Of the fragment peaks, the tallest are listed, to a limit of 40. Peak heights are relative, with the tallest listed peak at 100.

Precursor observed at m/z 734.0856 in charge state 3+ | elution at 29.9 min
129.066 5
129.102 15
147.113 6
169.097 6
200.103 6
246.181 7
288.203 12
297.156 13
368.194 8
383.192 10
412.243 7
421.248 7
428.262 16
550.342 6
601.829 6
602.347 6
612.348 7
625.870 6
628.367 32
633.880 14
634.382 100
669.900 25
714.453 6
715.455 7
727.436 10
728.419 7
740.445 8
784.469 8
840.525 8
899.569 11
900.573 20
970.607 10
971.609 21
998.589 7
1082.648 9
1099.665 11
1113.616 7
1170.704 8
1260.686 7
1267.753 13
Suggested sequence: RASLPSKTVFDSALVPAVDVK (confidence 0.99)
Monoisotopic mass: 2199.2263 Da
Mass error: +3.9 ppm
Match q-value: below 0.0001
Protein: Sulfatase (Amuc_0451, B2UNH7)
Species: Akkermansia muciniphila
Observed mass: 2199.235 Da
Order not shown by the fragments: R1-L4, P5-S6, S12-A13, P16-D19
Explained peaks:
129.066 5 unassigned
129.102 15 y1-H2O
147.113 6 y1
169.097 6 unassigned
200.103 6 unassigned
246.181 7 y2
288.203 12 unassigned
297.156 13 unassigned
368.194 8 unassigned
383.192 10 int. PAVD
412.243 7 b8-H2O++
421.248 7 b8++
428.262 16 b4
550.342 6 unassigned
601.829 6 b11++
602.347 6 unassigned
612.348 7 b6
625.870 6 unassigned
628.367 32 y6
633.880 14 unassigned
634.382 100 unassigned
669.900 25 unassigned
714.453 6 unassigned
715.455 7 unassigned
727.436 10 y7
728.419 7 unassigned
740.445 8 b7
784.469 8 unassigned
840.525 8 y8
899.569 11 unassigned
900.573 20 unassigned
970.607 10 unassigned
971.609 21 unassigned
998.589 7 y10
1082.648 9 unassigned
1099.665 11 unassigned
1113.616 7 y11
1170.704 8 unassigned
1260.686 7 y12
1267.753 13 unassigned

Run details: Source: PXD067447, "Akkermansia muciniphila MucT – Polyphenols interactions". Species: Akkermansia muciniphila ATCC BAA-835. Cleavage enzyme: trypsin. For these measurements the instrument was Orbitrap Exploris 480 and fragmentation was done by HCD.